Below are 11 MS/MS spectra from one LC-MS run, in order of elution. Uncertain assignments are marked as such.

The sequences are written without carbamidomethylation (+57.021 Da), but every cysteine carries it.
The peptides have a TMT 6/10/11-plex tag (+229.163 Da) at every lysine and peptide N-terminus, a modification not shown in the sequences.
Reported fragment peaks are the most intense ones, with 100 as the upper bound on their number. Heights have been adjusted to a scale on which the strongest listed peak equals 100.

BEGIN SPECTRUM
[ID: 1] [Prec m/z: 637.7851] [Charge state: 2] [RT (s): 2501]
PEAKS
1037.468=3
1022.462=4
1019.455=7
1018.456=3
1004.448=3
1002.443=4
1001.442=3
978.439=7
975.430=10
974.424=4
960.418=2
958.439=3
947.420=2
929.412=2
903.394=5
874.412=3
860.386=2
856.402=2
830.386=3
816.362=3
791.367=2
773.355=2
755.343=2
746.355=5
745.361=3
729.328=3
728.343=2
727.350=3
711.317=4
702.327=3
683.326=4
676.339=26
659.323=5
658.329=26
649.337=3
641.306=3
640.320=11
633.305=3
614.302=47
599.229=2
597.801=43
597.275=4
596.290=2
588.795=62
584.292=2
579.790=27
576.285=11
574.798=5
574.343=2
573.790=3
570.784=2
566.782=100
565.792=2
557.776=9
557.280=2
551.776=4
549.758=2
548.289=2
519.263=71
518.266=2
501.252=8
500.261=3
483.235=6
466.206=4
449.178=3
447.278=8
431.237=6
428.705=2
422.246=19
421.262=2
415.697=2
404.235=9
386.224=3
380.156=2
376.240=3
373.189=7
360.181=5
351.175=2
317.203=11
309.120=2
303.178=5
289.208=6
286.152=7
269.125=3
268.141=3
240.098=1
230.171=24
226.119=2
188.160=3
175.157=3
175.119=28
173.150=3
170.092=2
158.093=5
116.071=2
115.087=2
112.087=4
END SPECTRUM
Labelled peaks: none
Rank 1: no peptide assigned

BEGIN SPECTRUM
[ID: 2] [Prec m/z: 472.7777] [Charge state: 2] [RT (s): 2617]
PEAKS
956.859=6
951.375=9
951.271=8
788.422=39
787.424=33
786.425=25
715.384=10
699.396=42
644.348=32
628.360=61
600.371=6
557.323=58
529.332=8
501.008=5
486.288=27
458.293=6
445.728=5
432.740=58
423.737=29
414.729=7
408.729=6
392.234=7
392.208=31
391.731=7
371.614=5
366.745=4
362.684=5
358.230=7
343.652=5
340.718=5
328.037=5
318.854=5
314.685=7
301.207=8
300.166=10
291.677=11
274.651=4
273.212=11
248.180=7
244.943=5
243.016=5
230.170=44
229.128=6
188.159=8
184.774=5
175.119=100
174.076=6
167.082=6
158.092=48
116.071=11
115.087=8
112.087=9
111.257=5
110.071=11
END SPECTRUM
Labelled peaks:
m/z 112.087: Imm-R-NH3
m/z 158.092: y1-NH3
m/z 175.119: y1
m/z 229.128: y2-NH3
m/z 230.170: cleaved tag
m/z 273.212: a1
m/z 300.166: y3-NH3
m/z 301.207: b1
m/z 358.230: b2
m/z 458.293: a3
m/z 486.288: b3
m/z 529.332: a4
m/z 557.323: b4
m/z 628.360: b5
m/z 644.348: y7
m/z 699.396: b6
Rank 1: AGQAAAAR, probability 85%

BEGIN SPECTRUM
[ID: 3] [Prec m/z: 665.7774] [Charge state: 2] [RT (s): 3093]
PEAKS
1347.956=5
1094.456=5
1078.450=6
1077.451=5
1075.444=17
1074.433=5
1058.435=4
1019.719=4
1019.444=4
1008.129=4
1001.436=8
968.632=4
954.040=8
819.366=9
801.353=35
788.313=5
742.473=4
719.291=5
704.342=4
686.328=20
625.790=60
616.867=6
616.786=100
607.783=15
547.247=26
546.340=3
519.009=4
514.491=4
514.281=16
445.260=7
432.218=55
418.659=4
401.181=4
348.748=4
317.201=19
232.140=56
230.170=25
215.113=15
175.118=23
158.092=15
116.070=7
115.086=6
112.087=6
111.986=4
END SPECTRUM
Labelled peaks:
m/z 112.087: Imm-R-NH3
m/z 158.092: y1-NH3
m/z 175.118: y1
m/z 215.113: y2-NH3
m/z 230.170: cleaved tag
m/z 232.140: y2
m/z 317.201: b1
m/z 432.218: y4
m/z 445.260: b2
m/z 514.281: b3-H3PO4
m/z 547.247: y5
m/z 616.786: parent-H3PO4++
m/z 686.328: b5-H3PO4
m/z 719.291: y7
m/z 788.313: y8-H3PO4
m/z 801.353: b6-H3PO4
m/z 1001.436: b8-H3PO4
Rank 1: SQS[Phospho]GDDAEGR, probability 98%

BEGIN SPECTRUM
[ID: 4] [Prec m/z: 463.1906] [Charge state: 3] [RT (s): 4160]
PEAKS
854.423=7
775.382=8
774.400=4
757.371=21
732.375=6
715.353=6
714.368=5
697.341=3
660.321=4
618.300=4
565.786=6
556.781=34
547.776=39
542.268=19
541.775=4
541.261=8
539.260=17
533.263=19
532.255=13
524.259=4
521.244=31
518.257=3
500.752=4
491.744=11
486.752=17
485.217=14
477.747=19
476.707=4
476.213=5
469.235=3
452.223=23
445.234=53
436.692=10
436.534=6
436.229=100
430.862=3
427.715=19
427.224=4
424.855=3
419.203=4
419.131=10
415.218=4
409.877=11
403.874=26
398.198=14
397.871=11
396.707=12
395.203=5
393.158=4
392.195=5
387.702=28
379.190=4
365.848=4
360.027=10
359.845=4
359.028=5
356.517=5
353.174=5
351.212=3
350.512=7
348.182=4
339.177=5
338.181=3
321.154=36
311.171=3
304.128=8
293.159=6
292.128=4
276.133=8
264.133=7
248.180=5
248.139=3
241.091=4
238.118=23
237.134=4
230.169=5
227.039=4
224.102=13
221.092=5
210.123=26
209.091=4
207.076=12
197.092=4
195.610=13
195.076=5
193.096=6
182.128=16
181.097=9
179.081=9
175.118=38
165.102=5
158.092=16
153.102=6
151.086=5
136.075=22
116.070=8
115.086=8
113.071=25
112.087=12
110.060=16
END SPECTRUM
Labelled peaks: none
Rank 1: no confident match

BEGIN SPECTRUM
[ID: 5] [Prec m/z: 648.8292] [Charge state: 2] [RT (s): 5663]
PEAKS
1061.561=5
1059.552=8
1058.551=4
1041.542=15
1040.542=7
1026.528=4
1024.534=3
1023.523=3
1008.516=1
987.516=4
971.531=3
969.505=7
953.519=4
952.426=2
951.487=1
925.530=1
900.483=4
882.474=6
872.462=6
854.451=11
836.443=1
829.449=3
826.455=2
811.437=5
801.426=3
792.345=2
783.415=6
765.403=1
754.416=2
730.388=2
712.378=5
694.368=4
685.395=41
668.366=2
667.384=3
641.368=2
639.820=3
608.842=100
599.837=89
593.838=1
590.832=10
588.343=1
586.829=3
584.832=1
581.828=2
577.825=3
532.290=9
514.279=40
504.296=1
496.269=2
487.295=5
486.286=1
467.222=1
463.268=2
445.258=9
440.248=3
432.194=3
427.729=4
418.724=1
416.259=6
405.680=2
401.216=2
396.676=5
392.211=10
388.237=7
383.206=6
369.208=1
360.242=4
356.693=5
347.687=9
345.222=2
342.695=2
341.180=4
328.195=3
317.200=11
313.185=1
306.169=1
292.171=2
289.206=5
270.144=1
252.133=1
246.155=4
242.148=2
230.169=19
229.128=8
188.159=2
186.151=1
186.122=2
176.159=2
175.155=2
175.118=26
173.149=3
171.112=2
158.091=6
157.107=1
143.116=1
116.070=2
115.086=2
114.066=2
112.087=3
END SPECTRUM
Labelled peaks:
m/z 112.087: Imm-R-NH3
m/z 143.116: int AV-CO
m/z 157.107: y1-H2O
m/z 158.091: y1-NH3
m/z 171.112: int AV
m/z 175.118: y1
m/z 229.128: y2-NH3
m/z 230.169: cleaved tag
m/z 242.148: int AAV
m/z 246.155: y2
m/z 252.133: int PTA-H2O
m/z 270.144: int PTA
m/z 289.206: a1
m/z 313.185: int AAVA
m/z 317.200: b1
m/z 328.195: y3-NH3
m/z 341.180: int PTAA
m/z 345.222: y3
m/z 360.242: a2
m/z 388.237: b2
m/z 416.259: y4
m/z 440.248: int PTAAV
m/z 445.258: b3
m/z 487.295: y5
m/z 514.279: b4-H3PO4
m/z 588.343: y6
m/z 599.837: parent-H3PO4++
m/z 639.820: parent-H2O++
m/z 667.384: y7-H2O
m/z 668.366: y7-NH3
m/z 685.395: y7
m/z 712.378: b6-H3PO4
m/z 754.416: y8-H3PO4
m/z 783.415: b7-H3PO4
m/z 792.345: b6-H2O
m/z 811.437: y9-H3PO4
m/z 854.451: b8-H3PO4
m/z 882.474: y10-H3PO4
m/z 952.426: b8
m/z 953.519: b9-H3PO4
Rank 1: SAGS[Phospho]PTAAVAR, probability 99%

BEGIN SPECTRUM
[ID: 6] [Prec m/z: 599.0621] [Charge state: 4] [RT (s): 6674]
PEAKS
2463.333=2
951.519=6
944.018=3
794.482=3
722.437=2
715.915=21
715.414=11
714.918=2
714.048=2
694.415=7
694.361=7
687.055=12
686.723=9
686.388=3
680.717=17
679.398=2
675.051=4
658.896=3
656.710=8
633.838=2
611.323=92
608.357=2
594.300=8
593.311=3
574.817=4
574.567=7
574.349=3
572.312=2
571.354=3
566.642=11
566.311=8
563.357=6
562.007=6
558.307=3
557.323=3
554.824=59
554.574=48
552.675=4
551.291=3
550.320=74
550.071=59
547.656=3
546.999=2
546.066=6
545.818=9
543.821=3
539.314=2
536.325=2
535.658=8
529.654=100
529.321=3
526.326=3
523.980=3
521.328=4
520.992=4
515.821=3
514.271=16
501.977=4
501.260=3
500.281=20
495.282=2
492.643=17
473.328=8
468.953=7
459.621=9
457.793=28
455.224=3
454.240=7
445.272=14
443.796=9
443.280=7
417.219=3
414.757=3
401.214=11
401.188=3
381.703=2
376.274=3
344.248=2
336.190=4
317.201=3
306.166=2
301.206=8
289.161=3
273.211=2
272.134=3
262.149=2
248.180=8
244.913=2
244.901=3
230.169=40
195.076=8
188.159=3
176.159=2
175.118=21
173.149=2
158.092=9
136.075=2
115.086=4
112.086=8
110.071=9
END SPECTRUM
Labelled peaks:
m/z 112.086: Imm-R-NH3
m/z 158.092: y1-NH3
m/z 175.118: y1
m/z 230.169: cleaved tag
m/z 272.134: y3-NH3
m/z 273.211: a1
m/z 289.161: y3
m/z 301.206: b1
m/z 306.166: y6++
m/z 344.248: a2
m/z 417.219: y4
m/z 443.280: b3
m/z 457.793: b5++
m/z 514.271: y5
m/z 539.314: b4-H2O
m/z 557.323: b4
m/z 574.567: parent-H3PO4++++
m/z 574.817: parent-H3PO4++++ M+1
m/z 594.300: y6-NH3
m/z 611.323: y6
m/z 694.361: y7-H3PO4
Rank 1: AAANKPPS[Phospho]RAVT[Phospho]PPQGGR, probability 99%

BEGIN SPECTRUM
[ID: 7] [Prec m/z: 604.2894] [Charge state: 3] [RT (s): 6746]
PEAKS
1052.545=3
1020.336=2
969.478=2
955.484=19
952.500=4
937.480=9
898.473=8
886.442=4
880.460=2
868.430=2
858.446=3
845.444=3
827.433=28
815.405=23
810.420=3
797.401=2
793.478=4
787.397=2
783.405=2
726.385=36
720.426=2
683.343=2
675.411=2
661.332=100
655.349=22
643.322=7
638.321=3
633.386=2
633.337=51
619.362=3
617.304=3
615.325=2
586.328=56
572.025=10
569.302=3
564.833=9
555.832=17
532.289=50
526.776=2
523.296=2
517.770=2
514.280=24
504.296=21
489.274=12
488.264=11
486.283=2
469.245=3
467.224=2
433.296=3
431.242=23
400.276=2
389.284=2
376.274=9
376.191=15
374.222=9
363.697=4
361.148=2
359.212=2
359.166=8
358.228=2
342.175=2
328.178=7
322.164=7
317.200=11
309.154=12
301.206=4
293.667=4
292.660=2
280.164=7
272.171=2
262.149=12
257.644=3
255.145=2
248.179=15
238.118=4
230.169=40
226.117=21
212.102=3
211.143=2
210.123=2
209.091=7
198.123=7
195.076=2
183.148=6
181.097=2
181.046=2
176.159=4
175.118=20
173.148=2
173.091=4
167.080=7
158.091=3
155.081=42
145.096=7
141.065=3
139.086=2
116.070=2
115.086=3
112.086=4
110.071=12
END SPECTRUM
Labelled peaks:
m/z 112.086: Imm-R-NH3
m/z 145.096: int AT-CO
m/z 155.081: int PG
m/z 158.091: y1-NH3
m/z 173.091: int AT
m/z 175.118: y1
m/z 183.148: int PL-CO
m/z 211.143: int PL
m/z 226.117: int PGA
m/z 230.169: cleaved tag
m/z 262.149: y2
m/z 293.667: y5++
m/z 317.200: b1
m/z 328.178: y6-H3PO4++
m/z 359.166: y3-NH3
m/z 363.697: y7-H3PO4++
m/z 374.222: b2
m/z 376.191: y3
m/z 431.242: b3
m/z 489.274: y4
m/z 504.296: a4
m/z 514.280: b4-H2O
m/z 526.776: y11-H3PO4++
m/z 532.289: b4
m/z 569.302: y5-NH3
m/z 586.328: y5
m/z 633.337: a5
m/z 643.322: b5-H2O
m/z 655.349: y6-H3PO4
m/z 661.332: b5
m/z 726.385: y7-H3PO4
m/z 797.401: b7-H2O
m/z 815.405: b7
m/z 827.433: y8-H3PO4
m/z 858.446: a8
m/z 868.430: b8-H2O
m/z 886.442: b8
m/z 898.473: y9-H3PO4
m/z 955.484: y10-H3PO4
m/z 969.478: b9-H2O
m/z 1052.545: y11-H3PO4
Rank 1: SGGTEPGATAS[Phospho]PLNSR, probability 99%

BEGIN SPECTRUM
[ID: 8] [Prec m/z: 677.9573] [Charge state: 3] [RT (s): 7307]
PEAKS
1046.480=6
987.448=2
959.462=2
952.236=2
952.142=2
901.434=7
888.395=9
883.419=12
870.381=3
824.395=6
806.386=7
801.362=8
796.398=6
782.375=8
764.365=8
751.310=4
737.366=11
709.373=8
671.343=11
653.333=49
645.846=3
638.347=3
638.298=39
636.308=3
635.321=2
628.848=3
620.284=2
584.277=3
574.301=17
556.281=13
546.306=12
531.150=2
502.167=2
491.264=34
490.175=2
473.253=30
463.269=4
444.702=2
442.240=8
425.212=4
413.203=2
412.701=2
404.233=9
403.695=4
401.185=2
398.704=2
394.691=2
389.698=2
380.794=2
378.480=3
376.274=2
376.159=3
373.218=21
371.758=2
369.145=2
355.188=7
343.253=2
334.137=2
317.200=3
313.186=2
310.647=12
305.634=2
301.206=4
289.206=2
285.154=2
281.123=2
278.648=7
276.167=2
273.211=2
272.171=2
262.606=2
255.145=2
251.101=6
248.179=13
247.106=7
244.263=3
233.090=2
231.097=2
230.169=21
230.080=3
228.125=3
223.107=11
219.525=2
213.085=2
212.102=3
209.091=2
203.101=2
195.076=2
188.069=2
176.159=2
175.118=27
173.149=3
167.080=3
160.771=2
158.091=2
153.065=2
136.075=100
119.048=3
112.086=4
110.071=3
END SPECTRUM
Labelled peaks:
m/z 112.086: Imm-R-NH3
m/z 136.075: Imm-Y
m/z 158.091: y1-NH3
m/z 175.118: y1
m/z 203.101: int TE-CO
m/z 212.102: int PN
m/z 213.085: int TE-H2O
m/z 223.107: int YS-CO
m/z 230.169: cleaved tag
m/z 231.097: int TE
m/z 233.090: int YS-H2O
m/z 251.101: int YS
m/z 276.167: y2
m/z 289.206: a1
m/z 317.200: b1
m/z 373.218: y3
m/z 376.159: y6++
m/z 404.233: b2
m/z 442.240: y4-H3PO4
m/z 463.269: a3
m/z 473.253: b3-H2O
m/z 491.264: b3
m/z 556.281: y5-H3PO4
m/z 574.301: b4-CH4SO
m/z 620.284: b4-H2O
m/z 638.298: b4
m/z 653.333: y6-H3PO4
m/z 737.366: b5-CH4SO
m/z 751.310: y6
m/z 782.375: y7-H3PO4
m/z 801.362: b5
m/z 824.395: b6-CH4SO
m/z 870.381: b6-H2O
m/z 883.419: y8-H3PO4
m/z 888.395: b6
m/z 1046.480: y9-H3PO4
Rank 1: SSSM[Oxidation]YSYTEPNS[Phospho]PTR, probability 99%

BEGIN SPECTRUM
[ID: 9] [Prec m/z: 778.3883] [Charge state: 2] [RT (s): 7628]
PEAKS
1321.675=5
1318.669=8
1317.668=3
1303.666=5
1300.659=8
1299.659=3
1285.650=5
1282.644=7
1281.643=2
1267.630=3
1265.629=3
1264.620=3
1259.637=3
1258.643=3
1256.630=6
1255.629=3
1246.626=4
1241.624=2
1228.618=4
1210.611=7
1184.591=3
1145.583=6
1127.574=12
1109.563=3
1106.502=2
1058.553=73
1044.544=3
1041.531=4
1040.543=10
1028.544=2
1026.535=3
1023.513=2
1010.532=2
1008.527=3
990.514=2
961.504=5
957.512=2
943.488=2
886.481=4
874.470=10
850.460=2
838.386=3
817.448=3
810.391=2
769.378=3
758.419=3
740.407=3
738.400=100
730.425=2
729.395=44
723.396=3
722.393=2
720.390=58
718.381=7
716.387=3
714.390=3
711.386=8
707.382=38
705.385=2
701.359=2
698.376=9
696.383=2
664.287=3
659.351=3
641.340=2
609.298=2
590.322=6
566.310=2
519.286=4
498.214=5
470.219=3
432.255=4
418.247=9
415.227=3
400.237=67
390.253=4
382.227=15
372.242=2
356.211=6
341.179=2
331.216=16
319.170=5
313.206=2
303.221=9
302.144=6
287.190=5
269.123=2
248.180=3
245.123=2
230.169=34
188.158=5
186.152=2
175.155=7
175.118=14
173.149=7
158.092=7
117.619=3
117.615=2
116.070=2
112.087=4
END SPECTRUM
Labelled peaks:
m/z 112.087: Imm-R-NH3
m/z 158.092: y1-NH3
m/z 175.118: y1
m/z 230.169: cleaved tag
m/z 245.123: y2-NH3
m/z 302.144: y3-NH3
m/z 319.170: y3
m/z 341.179: int PSGV
m/z 400.237: b2-H3PO4
m/z 415.227: y4-NH3
m/z 432.255: y4
m/z 470.219: a2
m/z 498.214: b2
m/z 519.286: y5
m/z 590.322: y6
m/z 641.340: b5-H3PO4
m/z 664.287: b4-H2O
m/z 701.359: y7-NH3
m/z 718.381: y7
m/z 729.395: parent-H3PO4++
m/z 740.407: b6-H3PO4
m/z 769.378: parent-H2O++
m/z 810.391: a6
m/z 817.448: y8
m/z 838.386: b6
m/z 874.470: y9
m/z 943.488: y10-H2O
m/z 961.504: y10
m/z 1026.535: b9-H3PO4
m/z 1040.543: y11-H2O
m/z 1041.531: y11-NH3
m/z 1058.553: y11
m/z 1106.502: b9-H2O
m/z 1127.574: y12-H2O
m/z 1145.583: y12
Rank 1: T[Phospho]SPSGVQASIGSR, probability 90%

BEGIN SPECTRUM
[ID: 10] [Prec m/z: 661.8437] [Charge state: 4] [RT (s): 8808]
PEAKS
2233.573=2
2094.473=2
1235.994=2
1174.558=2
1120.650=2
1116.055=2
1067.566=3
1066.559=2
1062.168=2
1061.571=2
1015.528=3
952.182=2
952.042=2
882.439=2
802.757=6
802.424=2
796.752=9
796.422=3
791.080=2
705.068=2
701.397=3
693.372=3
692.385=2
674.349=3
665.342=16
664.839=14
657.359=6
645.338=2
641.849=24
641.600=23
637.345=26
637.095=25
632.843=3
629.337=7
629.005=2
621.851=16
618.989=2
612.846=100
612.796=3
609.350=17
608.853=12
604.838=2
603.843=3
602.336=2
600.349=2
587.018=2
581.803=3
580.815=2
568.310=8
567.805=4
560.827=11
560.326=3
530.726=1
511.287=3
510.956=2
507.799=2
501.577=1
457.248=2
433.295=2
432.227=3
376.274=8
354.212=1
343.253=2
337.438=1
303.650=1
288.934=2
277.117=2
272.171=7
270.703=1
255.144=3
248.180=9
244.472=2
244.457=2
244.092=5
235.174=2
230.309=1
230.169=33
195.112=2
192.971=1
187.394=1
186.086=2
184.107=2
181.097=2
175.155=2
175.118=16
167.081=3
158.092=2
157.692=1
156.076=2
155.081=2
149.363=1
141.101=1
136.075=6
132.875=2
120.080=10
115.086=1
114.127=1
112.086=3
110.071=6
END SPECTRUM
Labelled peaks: none
Rank 1: not identified

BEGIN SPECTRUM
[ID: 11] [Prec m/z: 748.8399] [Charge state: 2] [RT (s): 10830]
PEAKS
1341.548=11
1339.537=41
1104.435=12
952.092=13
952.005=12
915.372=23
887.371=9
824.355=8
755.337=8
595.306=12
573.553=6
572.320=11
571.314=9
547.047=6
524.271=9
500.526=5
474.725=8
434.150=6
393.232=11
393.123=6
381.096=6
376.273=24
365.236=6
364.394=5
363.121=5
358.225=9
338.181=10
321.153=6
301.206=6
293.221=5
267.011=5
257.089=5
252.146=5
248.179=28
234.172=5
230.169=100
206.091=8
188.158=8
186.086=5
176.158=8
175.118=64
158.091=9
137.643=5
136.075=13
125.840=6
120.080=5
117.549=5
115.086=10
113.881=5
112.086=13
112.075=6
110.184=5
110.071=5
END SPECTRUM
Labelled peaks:
m/z 112.086: Imm-R-NH3
m/z 136.075: Imm-Y
m/z 158.091: y1-NH3
m/z 175.118: y1
m/z 230.169: cleaved tag
m/z 321.153: y2-NH3
m/z 338.181: y2
m/z 365.236: a1
m/z 393.232: b1
m/z 434.150: int CCL
m/z 524.271: b2
m/z 595.306: b3
m/z 755.337: b4
m/z 887.371: a5
m/z 915.372: b5
m/z 1104.435: y8
Rank 1: YMACCLMYR, probability 99%

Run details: The sample was taken from Chlamydomonas reinhardtii. Recorded for this sample: method: TMT 6-plex, Q Exactive Plus. The digest was prepared with trypsin. Frag. method: HCD.